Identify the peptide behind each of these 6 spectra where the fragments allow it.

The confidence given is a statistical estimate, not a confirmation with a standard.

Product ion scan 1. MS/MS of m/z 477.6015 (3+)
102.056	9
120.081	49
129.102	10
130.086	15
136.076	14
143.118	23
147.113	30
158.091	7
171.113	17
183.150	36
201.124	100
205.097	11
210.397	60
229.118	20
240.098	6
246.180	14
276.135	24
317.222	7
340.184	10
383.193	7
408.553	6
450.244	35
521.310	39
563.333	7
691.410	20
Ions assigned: y(1) +K at 147.11; y(2) +V at 246.18; y(3) +A at 317.22; y(5) +GF at 521.31; y(7) +GI at 691.41; b(2) +DI at 229.12; y(1)-H2O at 129.10; y(1)-NH3 at 130.09; a(2) at 201.12; internal GI-CO at 143.12; internal GI at 171.11; internal GF at 205.10; internal GFA at 276.14; E immonium at 102.06; F immonium at 120.08
Call: DITPIEAGIGFAVK 90%
Chemical formula: C66H107N15O20
Neutral mass: 1429.783 Da
Residues the ladder does not order: D1-I2, T3-A7, G8-I9, G10-F11

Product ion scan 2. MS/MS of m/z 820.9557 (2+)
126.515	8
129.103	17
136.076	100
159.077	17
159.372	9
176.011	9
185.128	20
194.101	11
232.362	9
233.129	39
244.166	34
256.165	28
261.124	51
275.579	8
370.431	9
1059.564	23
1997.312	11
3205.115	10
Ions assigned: y(2) +PK at 244.17; y(11) at 1059.56; b(2) +AL at 185.13; b(3) +A at 256.17; y(1)-H2O at 129.10
Call: ALAVNISDIAAMGGIPK 90%
Chemical formula: C72H125N19O22S
Neutral mass: 1639.897 Da
Residues the ladder does not order: A1-L2, V4-I6, S7-I15, P16-K17

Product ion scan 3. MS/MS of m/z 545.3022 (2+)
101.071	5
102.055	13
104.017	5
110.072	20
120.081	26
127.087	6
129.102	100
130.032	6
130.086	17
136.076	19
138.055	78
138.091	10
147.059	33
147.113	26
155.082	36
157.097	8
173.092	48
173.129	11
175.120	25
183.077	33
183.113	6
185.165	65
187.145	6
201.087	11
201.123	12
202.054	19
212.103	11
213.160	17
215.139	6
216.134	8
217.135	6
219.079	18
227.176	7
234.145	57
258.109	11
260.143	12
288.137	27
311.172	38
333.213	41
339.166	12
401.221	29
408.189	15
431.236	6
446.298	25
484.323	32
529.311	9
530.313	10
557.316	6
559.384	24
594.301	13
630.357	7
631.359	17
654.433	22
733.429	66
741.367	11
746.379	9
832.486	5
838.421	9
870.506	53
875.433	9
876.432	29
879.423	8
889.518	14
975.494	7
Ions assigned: y(1) +K at 147.11; y(2) +S at 234.15; y(3) +V at 333.21; y(4) +I at 446.30; y(5) +L at 559.38; y(6) +C[+71.0371] at 733.43; y(8) +GV at 889.52; b(2) +EA at 201.09; b(3) +G at 258.11; y(1)-H2O at 129.10; y(1)-NH3 at 130.09; y(2)-H2O at 216.13; b(2)-H2O at 183.08; b(4)-H2O at 339.17; a(1) at 102.06; a(2) at 173.09; internal C[+71.0371]LI at 401.22
Call: EAGVC[+71.0371]LIVSK 90%
Neutral mass: 1088.590 Da

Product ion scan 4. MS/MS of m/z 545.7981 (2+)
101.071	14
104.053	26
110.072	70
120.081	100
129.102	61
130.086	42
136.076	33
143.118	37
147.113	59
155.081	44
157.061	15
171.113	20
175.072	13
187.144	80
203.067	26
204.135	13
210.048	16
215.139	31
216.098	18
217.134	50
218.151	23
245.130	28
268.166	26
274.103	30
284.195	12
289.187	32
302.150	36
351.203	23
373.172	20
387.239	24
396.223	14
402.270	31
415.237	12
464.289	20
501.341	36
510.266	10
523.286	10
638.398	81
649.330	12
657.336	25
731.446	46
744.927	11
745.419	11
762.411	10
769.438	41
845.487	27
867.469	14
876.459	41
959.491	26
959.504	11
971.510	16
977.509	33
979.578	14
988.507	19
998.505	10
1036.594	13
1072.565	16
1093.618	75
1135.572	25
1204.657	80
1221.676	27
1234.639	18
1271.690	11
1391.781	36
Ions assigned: y(1) +K at 147.11; y(4) +GNP at 415.24; y(7) +YLA at 762.41; y(8) +N at 876.46; y(9) +T at 977.51; b(2) +LT at 215.14; y(1)-H2O at 129.10; y(1)-NH3 at 130.09; y(9)-H2O at 959.49; a(2) at 187.14; Y immonium at 136.08
Call: LTNYLAGNPK 55%; or LNTYLAGNPK 20%
Neutral mass: 1089.582 Da

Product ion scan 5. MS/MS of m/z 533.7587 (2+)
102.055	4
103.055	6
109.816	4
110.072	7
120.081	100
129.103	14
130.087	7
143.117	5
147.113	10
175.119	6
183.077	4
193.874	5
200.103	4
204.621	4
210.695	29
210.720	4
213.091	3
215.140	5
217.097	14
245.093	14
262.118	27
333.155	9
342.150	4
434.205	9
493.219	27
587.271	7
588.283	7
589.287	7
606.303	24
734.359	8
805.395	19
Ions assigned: y(1) +R at 175.12; y(4) +SC[+71.0371]G at 493.22; y(5) +L at 606.30; y(6) +Q at 734.36; y(7) +A at 805.40; b(2) +FN at 262.12; b(3) +A at 333.16; b(2)-NH3 at 245.09; internal AQ at 200.10; F immonium at 120.08
Call: FNAQLSC[+71.0371]GR 90%
Neutral mass: 1065.503 Da

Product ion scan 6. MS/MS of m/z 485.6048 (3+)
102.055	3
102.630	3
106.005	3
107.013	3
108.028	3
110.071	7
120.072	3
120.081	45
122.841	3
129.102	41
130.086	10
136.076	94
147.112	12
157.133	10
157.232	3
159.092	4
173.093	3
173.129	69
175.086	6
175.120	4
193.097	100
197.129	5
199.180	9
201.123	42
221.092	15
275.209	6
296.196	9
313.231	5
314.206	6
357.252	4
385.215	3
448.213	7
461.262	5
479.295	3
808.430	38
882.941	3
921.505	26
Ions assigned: y(1) +K at 147.11; y(2) +K at 275.21; y(4) +GF at 479.30; y(7) +SNQ at 808.43; y(8) +L at 921.51; y(8)^2 at 461.26; b(2) +GY at 221.09; y(1)-H2O at 129.10; y(1)-NH3 at 130.09; a(2) at 193.10; internal IS-CO at 173.13; internal IS at 201.12; internal ISL-H2O at 296.20; internal ISL at 314.21; F immonium at 120.08; Y immonium at 136.08
Call: GYISLLSNQGFKK 99%
Chemical formula: C67H107N17O19
Neutral mass: 1453.793 Da
Residues the ladder does not order: G1-Y2, I3-L5, S7-Q9, G10-F11

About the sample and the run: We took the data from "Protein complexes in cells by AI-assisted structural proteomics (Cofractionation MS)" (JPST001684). Sample: Bacillus subtilis subsp. subtilis str. 168. Proteins were cut into peptides with trypsin. Note that the instrument was Q Exactive.